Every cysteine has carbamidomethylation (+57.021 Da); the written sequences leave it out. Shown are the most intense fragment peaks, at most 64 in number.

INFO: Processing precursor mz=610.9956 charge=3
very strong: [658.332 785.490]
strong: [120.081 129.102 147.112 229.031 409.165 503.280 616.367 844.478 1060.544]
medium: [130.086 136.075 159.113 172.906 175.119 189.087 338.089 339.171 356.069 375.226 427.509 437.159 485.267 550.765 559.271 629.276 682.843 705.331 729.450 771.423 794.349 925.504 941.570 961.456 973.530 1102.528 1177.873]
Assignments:
y1 147.112
y3 375.226
y4 503.280
y5 616.367
y6 729.450
y7 844.478
y8 973.530
y9 1060.544
b5 559.271
b6 658.332
b7 771.423
b10 1102.528
y1-H2O 129.102
y1-NH3 130.086
y4-H2O 485.267
Best candidate: AEKTEVLSEDLLQVEK (high, 99%)
Molecular formula: C79H135N19O30
Bond coverage: 10 of 15
Taxon: Homo sapiens
Precursor neutral mass: 1829.965 Da
Order not fixed by the main ion series: A1-E5, V14-E15

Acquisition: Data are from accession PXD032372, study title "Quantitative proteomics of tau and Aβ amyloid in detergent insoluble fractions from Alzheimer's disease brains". The sample was obtained from Homo sapiens. Sample conditions: material: frontal cortex; clinical group: Alzheimer's disease. Cleavage enzyme: trypsin. MS/MS on Orbitrap Eclipse, fragmentation by HCD.